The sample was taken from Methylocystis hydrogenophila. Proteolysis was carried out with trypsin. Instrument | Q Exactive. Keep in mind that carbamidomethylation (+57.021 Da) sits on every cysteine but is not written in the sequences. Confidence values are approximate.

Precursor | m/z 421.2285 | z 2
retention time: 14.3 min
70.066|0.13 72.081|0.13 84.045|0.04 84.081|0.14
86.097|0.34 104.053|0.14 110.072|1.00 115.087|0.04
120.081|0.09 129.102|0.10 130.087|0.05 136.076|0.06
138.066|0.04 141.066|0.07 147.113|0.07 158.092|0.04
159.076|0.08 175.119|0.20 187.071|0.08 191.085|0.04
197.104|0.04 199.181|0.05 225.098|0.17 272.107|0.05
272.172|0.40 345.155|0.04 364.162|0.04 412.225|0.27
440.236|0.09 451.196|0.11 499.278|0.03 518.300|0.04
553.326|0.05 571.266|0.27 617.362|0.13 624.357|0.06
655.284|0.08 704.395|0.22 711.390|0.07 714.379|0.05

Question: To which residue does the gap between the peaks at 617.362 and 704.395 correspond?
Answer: Between the peaks lies a gap of 87.033, matching serine (S), for which the residue mass is 87.032.

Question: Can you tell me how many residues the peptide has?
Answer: Its length is 7 residues.

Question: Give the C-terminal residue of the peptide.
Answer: R (arginine).

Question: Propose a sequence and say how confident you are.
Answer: HSVETLR (confidence 99%)

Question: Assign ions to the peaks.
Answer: 72.081: imm(V) | 84.045: imm(E-H2O) | 86.097: imm(L/I) | 110.072: imm(H) | 158.092: y(1)-NH3 | 175.119: y(1) | 197.104: a(2) | 225.098: b(2) | 412.225: p-H2O^2+ | 617.362: y(5) | 704.395: y(6)

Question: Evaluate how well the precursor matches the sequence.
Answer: By calculation the m/z is 421.2300, which means an error of -3.5 ppm.